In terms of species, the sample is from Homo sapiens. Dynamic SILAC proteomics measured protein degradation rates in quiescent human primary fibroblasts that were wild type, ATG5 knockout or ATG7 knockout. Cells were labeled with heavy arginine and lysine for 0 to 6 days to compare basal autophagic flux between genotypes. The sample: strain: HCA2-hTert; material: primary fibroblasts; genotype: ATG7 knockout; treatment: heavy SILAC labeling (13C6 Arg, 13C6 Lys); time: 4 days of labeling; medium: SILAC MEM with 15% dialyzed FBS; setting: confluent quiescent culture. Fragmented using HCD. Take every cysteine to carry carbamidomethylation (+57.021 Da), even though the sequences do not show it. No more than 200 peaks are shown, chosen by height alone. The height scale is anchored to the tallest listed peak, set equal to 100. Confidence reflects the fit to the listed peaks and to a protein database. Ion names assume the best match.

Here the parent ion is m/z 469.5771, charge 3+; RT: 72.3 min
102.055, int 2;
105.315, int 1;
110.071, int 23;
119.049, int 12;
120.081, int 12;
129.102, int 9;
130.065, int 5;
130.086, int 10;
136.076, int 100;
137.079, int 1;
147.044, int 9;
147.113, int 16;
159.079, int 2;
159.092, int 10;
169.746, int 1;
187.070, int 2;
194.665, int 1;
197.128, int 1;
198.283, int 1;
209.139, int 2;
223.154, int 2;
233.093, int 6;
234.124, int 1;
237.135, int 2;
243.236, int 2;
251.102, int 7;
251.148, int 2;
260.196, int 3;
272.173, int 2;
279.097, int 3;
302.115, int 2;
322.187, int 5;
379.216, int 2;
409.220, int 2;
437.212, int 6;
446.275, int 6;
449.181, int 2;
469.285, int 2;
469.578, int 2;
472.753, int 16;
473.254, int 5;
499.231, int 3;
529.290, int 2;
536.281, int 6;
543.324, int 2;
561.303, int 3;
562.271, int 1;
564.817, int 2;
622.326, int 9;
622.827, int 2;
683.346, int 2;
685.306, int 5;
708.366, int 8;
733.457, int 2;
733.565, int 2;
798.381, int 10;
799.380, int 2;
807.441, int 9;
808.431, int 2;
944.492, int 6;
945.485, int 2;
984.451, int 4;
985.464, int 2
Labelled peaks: imm(H) 110.07, imm(F) 120.08, y1-H2O 129.10, y1-NH3 130.09, imm(Y) 136.08, imm(Y) iso1 137.08, y1 147.11, imm(W) 159.09, internal DA 187.07, internal HV-CO 209.14, internal LH-CO 223.15, internal HV 237.14, a2 251.10, internal LH 251.15, y2 260.20, b2 279.10, internal DW 302.12, internal ALH 322.19, internal DALH 437.21, y3 446.28, internal FDW 449.18, precursor^3+ 469.58, y7^2+ 472.75, y7^2+ iso1 473.25, internal HVFD 499.23, y8^2+ 529.29, y4 561.30, y9^2+ 564.82, y10^2+ 622.33, y10^2+ iso1 622.83, y5 708.37, y6 807.44, y7 944.49
Interpretation: YDALHVFDWIK (prob. 99%)
Modifications: none | Molecular formula: C69H95N15O17 | Monoisotopic mass: 1405.7030 Da | Cleavages seen: 10 of 10 | Protein: Lysophosphatidylserine lipase ABHD12 (ABHD12, Q8N2K0) | Position in protein: 222-232 | Taxon: Homo sapiens | Precursor neutral mass: 1405.709 Da | Residues the ladder does not order: none